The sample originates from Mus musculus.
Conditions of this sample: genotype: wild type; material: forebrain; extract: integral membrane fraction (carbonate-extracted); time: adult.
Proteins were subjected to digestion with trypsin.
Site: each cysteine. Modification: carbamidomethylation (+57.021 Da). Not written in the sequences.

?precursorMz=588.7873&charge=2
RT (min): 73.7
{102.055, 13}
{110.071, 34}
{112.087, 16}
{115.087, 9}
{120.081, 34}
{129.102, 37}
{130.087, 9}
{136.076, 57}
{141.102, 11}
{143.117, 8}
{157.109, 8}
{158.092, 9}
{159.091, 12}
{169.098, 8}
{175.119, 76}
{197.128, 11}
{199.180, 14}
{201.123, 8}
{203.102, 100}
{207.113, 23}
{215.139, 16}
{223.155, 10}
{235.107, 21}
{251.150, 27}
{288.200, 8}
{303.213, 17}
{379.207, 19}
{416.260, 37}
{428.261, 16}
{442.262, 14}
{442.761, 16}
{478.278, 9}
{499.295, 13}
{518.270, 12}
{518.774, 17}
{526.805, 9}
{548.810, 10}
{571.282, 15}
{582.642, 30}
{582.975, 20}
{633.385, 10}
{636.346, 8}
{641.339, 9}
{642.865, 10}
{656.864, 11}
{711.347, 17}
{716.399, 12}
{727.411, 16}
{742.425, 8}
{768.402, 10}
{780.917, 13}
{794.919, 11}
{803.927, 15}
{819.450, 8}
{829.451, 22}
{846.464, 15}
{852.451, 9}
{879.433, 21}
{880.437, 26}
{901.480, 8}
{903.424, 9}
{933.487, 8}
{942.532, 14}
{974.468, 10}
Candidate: LHQVYFDAPS (near certain)
Mass error: -0.9 ppm; Explained intensity: 27%; From protein: Synaptophysin (Syp, Q62277); Location: 77-86; Cleavage: one end was not made by the enzyme; Residues the ladder does not order: L1-H2, F6-A8, P9-S10
What each peak is:
ion	m/z
immonium H	110.071
immonium F	120.081
immonium Y	136.076
y2	203.102
a2	223.155
b2	251.150
b3	379.207
b4	478.278
b5	641.339
b8	974.468